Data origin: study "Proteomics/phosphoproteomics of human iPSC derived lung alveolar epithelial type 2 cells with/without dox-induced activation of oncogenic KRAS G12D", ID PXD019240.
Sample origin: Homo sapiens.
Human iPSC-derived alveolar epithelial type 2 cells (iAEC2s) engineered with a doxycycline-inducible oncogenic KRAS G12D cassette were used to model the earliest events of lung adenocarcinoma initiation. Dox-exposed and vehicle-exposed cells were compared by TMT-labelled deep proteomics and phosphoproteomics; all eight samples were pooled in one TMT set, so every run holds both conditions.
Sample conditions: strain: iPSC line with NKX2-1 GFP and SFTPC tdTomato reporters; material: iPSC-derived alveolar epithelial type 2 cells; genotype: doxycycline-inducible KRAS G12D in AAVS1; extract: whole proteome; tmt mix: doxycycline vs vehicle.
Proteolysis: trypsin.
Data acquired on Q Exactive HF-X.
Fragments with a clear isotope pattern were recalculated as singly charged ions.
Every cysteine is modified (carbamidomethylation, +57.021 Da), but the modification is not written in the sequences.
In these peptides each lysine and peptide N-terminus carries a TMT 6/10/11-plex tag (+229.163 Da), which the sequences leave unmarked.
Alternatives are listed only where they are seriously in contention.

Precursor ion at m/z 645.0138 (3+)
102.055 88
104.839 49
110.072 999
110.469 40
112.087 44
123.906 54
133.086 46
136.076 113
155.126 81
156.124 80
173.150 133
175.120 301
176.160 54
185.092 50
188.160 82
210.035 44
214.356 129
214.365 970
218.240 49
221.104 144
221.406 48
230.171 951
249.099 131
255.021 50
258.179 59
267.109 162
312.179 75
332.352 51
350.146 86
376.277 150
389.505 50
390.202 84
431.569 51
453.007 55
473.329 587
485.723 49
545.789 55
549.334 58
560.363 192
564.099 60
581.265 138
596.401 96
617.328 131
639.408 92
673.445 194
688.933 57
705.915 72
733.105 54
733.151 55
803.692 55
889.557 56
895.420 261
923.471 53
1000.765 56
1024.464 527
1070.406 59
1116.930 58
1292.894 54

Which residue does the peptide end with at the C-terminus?
K, lysine.

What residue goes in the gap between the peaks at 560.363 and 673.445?
A difference of 113.082 is observed; it matches leucine or isoleucine (L/I), residue mass 113.084.

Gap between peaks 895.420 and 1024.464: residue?
Subtraction gives 129.044, which matches the residue mass of glutamate (E) (129.043).

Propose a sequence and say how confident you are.
CVQYDEHVISPK 99%

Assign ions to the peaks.
102.055	imm E
110.072	imm H
136.076	imm Y
230.171	tag ion
376.277	y1+
390.202	b1+
473.329	y2+
560.363	y3+
581.265	b7++
617.328	b3+
673.445	y4+
895.420	b5+
1024.464	b6+

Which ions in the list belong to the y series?
y1, y2, y3 and y4.

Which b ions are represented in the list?
b1, b3, b5, b6 and b7.

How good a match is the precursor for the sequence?
The m/z should be 645.0133 in theory, so the error is +0.8 ppm.